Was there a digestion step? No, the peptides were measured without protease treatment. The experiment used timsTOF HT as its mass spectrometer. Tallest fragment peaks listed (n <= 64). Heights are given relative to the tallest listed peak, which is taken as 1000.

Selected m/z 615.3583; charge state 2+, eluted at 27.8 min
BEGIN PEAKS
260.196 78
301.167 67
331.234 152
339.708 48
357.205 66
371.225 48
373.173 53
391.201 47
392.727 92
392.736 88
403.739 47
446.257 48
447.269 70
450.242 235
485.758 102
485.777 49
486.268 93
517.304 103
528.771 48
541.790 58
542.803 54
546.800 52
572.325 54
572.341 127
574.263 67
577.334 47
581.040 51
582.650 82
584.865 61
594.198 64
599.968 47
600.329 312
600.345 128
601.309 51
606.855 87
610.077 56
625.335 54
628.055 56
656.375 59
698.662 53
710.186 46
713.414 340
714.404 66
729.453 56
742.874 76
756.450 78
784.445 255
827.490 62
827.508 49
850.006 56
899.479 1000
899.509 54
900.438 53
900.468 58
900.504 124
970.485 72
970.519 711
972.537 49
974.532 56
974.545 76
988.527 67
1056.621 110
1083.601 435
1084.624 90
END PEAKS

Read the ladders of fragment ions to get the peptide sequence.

The precursor sits at m/z 615.3583 with charge 2+, so the neutral mass is 1228.702 Da.

For the y series, read from the C-terminus and start from water plus a proton (19.018):
y2 260.196: +241.178 = a gap that fits K + L/I (order open)
y3 331.234: +71.038 = A
y4 446.257: +115.023 = D
y5 517.304: +71.047 = A
y7 729.453: +212.149 = a gap that fits L/I + V (order open)
y9 974.532: +245.079 = a gap that fits M + N (order open)
Last y ion to whole peptide (MH+): 255.18 = a gap that fits R + V (order open)

b series, read from the N-terminus, starting from a proton (1.007):
b? 600.329: +599.322 = an open gap
b? 713.414: +113.085 = L/I
b? 784.445: +71.031 = A
b? 899.479: +115.034 = D
b? 970.519: +71.040 = A
b? 1083.601: +113.082 = L/I
Subtract the last b ion from the whole peptide (MH+, less water): 128.10 = K

Given the precursor mass, the b ion at 600.329 and the y ion at 729.453 break bonds that are 99.07 apart: V

Partial sequence: [255.18 Da][245.079 Da]VLADALK. Read L as L or I.

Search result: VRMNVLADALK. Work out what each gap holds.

Gap 255.18 -> VR (255.170)
Gap 245.079 -> MN (245.083)
Peptide mass: 1228.696 Da (calculated).

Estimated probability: 0.99
Ion assignments:
y(2) 260.196
y(3) 331.234
b(6)++ 357.205
b(7)++ 392.727
y(4) 446.257
b(8)++ 450.242
b(9)++ 485.758
y(5) 517.304
b(5) 600.329
b(6) 713.414
y(7) 729.453
a(7) 756.450
b(7) 784.445
b(8) 899.479
b(9) 970.519
y(9) 974.532
b(10) 1083.601